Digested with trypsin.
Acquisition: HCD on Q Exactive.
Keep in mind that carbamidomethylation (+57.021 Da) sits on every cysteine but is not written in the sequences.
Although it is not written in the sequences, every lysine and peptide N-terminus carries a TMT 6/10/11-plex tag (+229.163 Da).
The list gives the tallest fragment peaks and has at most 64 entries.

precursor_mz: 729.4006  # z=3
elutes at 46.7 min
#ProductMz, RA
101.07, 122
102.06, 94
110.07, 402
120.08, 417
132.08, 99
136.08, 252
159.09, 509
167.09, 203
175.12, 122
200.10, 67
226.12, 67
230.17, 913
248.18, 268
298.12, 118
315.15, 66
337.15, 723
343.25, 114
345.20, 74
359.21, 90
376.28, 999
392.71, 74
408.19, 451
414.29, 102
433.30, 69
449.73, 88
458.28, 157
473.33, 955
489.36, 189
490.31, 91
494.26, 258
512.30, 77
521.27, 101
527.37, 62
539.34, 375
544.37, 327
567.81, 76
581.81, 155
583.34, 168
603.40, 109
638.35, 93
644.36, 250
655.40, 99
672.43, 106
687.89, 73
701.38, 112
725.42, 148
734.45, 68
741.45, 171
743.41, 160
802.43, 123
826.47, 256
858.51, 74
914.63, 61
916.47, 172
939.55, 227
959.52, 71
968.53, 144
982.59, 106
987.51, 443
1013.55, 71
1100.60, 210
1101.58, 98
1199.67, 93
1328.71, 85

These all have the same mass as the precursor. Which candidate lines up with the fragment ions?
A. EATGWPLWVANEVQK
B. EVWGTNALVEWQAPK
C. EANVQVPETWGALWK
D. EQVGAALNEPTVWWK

EVWGTNALVEWQAPK, labeled B. Number of matched b and y ions: 3 for A, 16 for B, 2 for C and 3 for D.

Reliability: probable
Peak annotations: 101.07 Q immonium, 102.06 E immonium, 159.09 W immonium, 230.17 whole tag, 359.21 b1, 376.28 y1, 458.28 b2, 473.33 y2, 544.37 y3, 644.36 b3, 655.40 y4-NH3, 672.43 y4, 701.38 b4, 743.41 y11++, 802.43 b5, 858.51 y5, 916.47 b6, 959.52 a7, 987.51 b7, 1100.60 b8, 1199.67 b9, 1328.71 b10